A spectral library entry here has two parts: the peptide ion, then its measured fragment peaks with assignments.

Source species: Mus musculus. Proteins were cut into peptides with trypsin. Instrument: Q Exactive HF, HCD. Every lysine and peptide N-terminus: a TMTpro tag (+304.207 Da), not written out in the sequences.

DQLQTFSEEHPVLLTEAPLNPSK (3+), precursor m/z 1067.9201
m_z=635.407 rel=100 ann=y3
m_z=1382.680 rel=47 ann=b9
m_z=302.821 rel=45
m_z=760.375 rel=42 ann=b10++
m_z=959.589 rel=42 ann=y6
m_z=110.072 rel=41 ann=immonium H
m_z=858.435 rel=36 ann=b12++
m_z=808.903 rel=31 ann=b11++
m_z=420.243 rel=31 ann=b1
m_z=354.807 rel=26
m_z=1030.624 rel=17 ann=y7
m_z=789.447 rel=17 ann=b4
m_z=354.794 rel=16
m_z=749.451 rel=15 ann=y4
m_z=1013.038 rel=15 ann=b15-H2O++
m_z=914.976 rel=14 ann=b13++
m_z=1419.254 rel=14
m_z=1419.167 rel=13
m_z=230.171 rel=13
m_z=746.380 rel=12
m_z=661.389 rel=12 ann=b3
m_z=451.322 rel=12 ann=y1
m_z=2100.019 rel=11
m_z=971.525 rel=10 ann=b14++
m_z=2617.869 rel=9
m_z=1106.982 rel=9
m_z=1541.527 rel=9
m_z=996.645 rel=9
m_z=2748.342 rel=9
m_z=1253.639 rel=9 ann=b8
m_z=1549.040 rel=9
m_z=174.758 rel=9
m_z=673.390 rel=9
m_z=700.389 rel=9
m_z=1443.467 rel=9
m_z=1174.093 rel=9
m_z=1036.067 rel=8
m_z=719.521 rel=8
m_z=469.506 rel=8
m_z=366.544 rel=8
m_z=511.479 rel=8
m_z=221.195 rel=8
m_z=706.189 rel=8
m_z=787.470 rel=8
m_z=1017.230 rel=8
m_z=327.554 rel=8
m_z=186.918 rel=8
m_z=611.450 rel=8
m_z=366.794 rel=8
m_z=483.243 rel=8
m_z=609.294 rel=7
m_z=730.720 rel=7
m_z=306.996 rel=7
m_z=238.053 rel=7
m_z=706.419 rel=7
m_z=109.317 rel=7
m_z=588.426 rel=7
m_z=166.792 rel=7
m_z=251.013 rel=7
m_z=204.258 rel=7
m_z=233.181 rel=7
m_z=108.663 rel=7
m_z=180.054 rel=7
m_z=228.733 rel=7
m_z=152.752 rel=6
m_z=141.647 rel=6
Estimated probability: 0.99

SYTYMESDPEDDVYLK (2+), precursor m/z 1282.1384
m_z=302.834 rel=100
m_z=1419.490 rel=89
m_z=451.323 rel=77 ann=y1
m_z=392.249 rel=67 ann=b1
m_z=354.866 rel=55
m_z=354.878 rel=40
m_z=727.471 rel=34 ann=y3
m_z=564.408 rel=29 ann=y2
m_z=555.313 rel=27 ann=b2
m_z=819.427 rel=26 ann=b4
m_z=759.627 rel=23
m_z=105.276 rel=22
m_z=2319.144 rel=22
m_z=2467.696 rel=22
m_z=826.543 rel=21 ann=y4
m_z=890.723 rel=21
m_z=305.216 rel=21 ann=intact tag
m_z=656.361 rel=21 ann=b3
m_z=1529.396 rel=20
m_z=1611.539 rel=19
m_z=457.160 rel=19 ann=int(DPED)
m_z=902.317 rel=19
m_z=1214.668 rel=19
m_z=613.684 rel=18
m_z=432.397 rel=18
m_z=212.518 rel=18
m_z=317.863 rel=17
m_z=395.910 rel=17
m_z=118.848 rel=17
m_z=146.144 rel=17
m_z=395.215 rel=16
m_z=180.029 rel=16
m_z=190.610 rel=16
m_z=460.993 rel=16
m_z=135.221 rel=15
m_z=283.043 rel=15
m_z=301.392 rel=15
m_z=254.170 rel=15
m_z=224.339 rel=15
m_z=288.577 rel=15
m_z=285.567 rel=15
m_z=281.790 rel=15
m_z=313.204 rel=14
m_z=117.296 rel=14
m_z=112.153 rel=14
m_z=204.824 rel=14
Estimated probability: 0.99

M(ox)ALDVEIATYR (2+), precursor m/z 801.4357
m_z=1377.724 rel=100
m_z=769.435 rel=68 ann=precursor-CH4SO++
m_z=851.467 rel=45 ann=y7
m_z=1376.726 rel=33
m_z=915.517 rel=16 ann=b6-CH4SO
m_z=623.355 rel=13 ann=y5
m_z=687.405 rel=13 ann=b4-CH4SO
m_z=1150.619 rel=13 ann=y10
m_z=1359.702 rel=11
m_z=175.120 rel=10 ann=y1
m_z=734.396 rel=10
m_z=1405.719 rel=8
m_z=233.181 rel=7
m_z=1079.579 rel=7 ann=y9
m_z=277.221 rel=7
m_z=752.399 rel=6 ann=y6
m_z=1148.600 rel=6
m_z=979.513 rel=6 ann=b6
m_z=793.923 rel=5
m_z=1305.686 rel=5
m_z=475.324 rel=5
m_z=966.497 rel=5 ann=y8
m_z=751.404 rel=5 ann=b4
m_z=321.158 rel=5 ann=y2-NH3
m_z=388.254 rel=5
m_z=786.474 rel=5 ann=b5-CH4SO
m_z=226.120 rel=5
m_z=305.216 rel=4 ann=intact tag
m_z=1375.729 rel=4
m_z=439.232 rel=4 ann=y3
m_z=510.270 rel=4 ann=y4
m_z=1028.599 rel=4 ann=b7-CH4SO
m_z=1381.737 rel=4
m_z=1020.506 rel=4
m_z=618.292 rel=4
m_z=983.558 rel=4
m_z=338.184 rel=4 ann=y2
m_z=1233.652 rel=4
m_z=523.290 rel=3 ann=b2
m_z=136.077 rel=2 ann=immonium Y
m_z=1205.624 rel=2
m_z=459.291 rel=2 ann=b2-CH4SO
m_z=760.432 rel=2
m_z=1441.716 rel=2
m_z=493.243 rel=2 ann=y4-NH3
m_z=572.377 rel=2 ann=b3-CH4SO
m_z=422.206 rel=2 ann=y3-NH3
m_z=396.190 rel=2
m_z=355.230 rel=2
m_z=362.238 rel=2
m_z=448.222 rel=2
m_z=1307.646 rel=2
m_z=283.142 rel=2
m_z=606.328 rel=2 ann=y5-NH3
m_z=404.196 rel=2
m_z=158.093 rel=1 ann=y1-NH3
m_z=405.280 rel=1
m_z=1426.705 rel=1
m_z=237.125 rel=1
m_z=276.217 rel=1
m_z=179.171 rel=1
m_z=636.375 rel=1 ann=b3
m_z=447.328 rel=1
m_z=1333.698 rel=1
m_z=452.251 rel=1 ann=b1
m_z=116.072 rel=1
m_z=112.088 rel=1 ann=immonium R-NH3
m_z=747.422 rel=1
m_z=949.474 rel=1 ann=y8-NH3
m_z=839.257 rel=1
m_z=1063.715 rel=1
m_z=918.750 rel=1
m_z=171.078 rel=1
m_z=362.275 rel=1
m_z=415.221 rel=1 ann=int(EIAT)
m_z=1176.601 rel=1
m_z=278.229 rel=1
Estimated probability: 0.99